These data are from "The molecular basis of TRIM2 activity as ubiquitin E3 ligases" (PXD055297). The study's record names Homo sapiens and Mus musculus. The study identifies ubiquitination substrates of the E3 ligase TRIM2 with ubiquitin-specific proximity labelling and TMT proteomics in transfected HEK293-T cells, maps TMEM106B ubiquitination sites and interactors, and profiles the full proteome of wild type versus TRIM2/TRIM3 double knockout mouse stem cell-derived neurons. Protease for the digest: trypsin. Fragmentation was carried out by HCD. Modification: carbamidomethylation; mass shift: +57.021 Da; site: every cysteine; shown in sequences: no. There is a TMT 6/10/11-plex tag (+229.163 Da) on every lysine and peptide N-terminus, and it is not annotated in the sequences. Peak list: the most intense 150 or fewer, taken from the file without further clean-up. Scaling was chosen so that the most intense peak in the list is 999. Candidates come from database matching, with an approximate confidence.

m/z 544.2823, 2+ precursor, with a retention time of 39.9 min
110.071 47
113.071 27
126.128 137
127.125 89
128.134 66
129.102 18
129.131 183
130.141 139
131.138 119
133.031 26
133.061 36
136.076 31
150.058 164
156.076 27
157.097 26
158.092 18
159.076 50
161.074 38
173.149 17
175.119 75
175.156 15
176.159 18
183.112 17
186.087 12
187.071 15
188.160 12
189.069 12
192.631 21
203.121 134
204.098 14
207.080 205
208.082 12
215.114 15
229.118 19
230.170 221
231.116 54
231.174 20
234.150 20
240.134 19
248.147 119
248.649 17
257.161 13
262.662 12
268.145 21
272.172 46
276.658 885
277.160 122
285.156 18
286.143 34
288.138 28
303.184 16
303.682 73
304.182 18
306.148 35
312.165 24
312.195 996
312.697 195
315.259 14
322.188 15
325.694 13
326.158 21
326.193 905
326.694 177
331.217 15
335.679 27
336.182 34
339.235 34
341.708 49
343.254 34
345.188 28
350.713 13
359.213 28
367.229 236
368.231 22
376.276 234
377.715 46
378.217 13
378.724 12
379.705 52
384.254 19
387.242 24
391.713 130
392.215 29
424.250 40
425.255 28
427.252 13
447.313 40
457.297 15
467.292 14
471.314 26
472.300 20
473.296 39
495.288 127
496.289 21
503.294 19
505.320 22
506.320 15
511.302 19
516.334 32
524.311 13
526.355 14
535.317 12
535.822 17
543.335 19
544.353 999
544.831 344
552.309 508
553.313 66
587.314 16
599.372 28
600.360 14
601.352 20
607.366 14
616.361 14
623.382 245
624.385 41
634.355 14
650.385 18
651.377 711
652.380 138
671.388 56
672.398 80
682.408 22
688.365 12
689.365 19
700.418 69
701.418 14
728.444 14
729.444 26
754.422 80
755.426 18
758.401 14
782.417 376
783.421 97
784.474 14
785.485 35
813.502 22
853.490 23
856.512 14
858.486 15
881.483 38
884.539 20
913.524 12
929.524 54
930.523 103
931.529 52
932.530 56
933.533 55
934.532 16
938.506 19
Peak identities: 150.058 [y1], 207.080 [y2], 306.148 [y3], 367.229 [b1], 495.288 [b2], 552.309 [b3], 651.377 [b4], 326.193 [b4(2+)], 782.417 [b5], 391.713 [b5(2+)], 881.483 [b6], 938.506 [b7], 189.069 [y2-H2O], 288.138 [y3-H2O], 634.355 [b4-NH3], 339.235 [a1], 467.292 [a2], 524.311 [a3], 623.382 [a4], 754.422 [a5], 853.490 [a6], 129.102 [int(GV-CO)], 157.097 [int(GV)], 158.092 [int(QG-CO)], 186.087 [int(QG)], 203.121 [int(VM-CO)], 231.116 [int(VM)], 285.156 [int(QGV)], 110.071 [immonium H], 230.170 [tag ion], 126.128 [reporter ion], 127.125 [reporter ion], 128.134 [reporter ion], 129.131 [reporter ion], 130.141 [reporter ion], 131.138 [reporter ion], 208.082 [y2 isotope], 231.174 [tag ion isotope], 326.694 [b4(2+) isotope], 368.231 [b1 isotope], 392.215 [b5(2+) isotope], 496.289 [b2 isotope], 553.313 [b3 isotope], 624.385 [a4 isotope], 652.380 [b4 isotope], 755.426 [a5 isotope], 783.421 [b5 isotope]
Interpretation: HQGVMVGM (firm, 99%)
Modified residues: only the fixed ones
Formula: C43[13C]4H79N12[15N]O12S2
Matched intensity: 48%
Cleavages seen: 7 of 7
Observed mass: 1086.550 Da
Residues the ladder does not order: none